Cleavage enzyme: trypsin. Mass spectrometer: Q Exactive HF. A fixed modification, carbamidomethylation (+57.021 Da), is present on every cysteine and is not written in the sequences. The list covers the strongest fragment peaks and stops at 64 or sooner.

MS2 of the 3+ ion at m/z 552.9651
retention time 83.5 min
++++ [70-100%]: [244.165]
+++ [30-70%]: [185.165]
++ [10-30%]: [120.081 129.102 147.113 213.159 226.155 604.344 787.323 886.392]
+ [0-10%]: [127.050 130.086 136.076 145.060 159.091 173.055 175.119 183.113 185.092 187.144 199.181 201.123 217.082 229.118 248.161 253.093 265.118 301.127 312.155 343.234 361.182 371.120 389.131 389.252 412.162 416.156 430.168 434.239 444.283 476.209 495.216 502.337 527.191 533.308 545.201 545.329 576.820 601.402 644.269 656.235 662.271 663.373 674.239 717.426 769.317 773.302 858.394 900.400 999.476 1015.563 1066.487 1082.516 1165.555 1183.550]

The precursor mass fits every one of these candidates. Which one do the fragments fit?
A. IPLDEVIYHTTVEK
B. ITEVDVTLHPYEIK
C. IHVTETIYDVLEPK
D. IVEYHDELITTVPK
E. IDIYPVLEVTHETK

D fits best.

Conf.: 0.99
Labelled peaks: {"129.102": "y1-H2O", "130.086": "y1-NH3", "136.076": "imm. Y", "147.113": "y1", "183.113": "int(TV-H2O)", "185.165": "a2", "201.123": "int(TV)", "213.159": "b2", "226.155": "y2-H2O", "229.118": "int(VE)", "244.165": "y2", "253.093": "int(HD)", "301.127": "int(YH)", "343.234": "y3", "412.162": "int(EYH-H2O)", "416.156": "int(YHD)", "430.168": "int(EYH)", "444.283": "y4", "495.216": "int(HDEL)", "545.201": "int(EYHD)", "545.329": "y5", "576.820": "y10²⁺", "858.394": "a7", "886.392": "b7", "999.476": "b8", "1015.563": "y9"}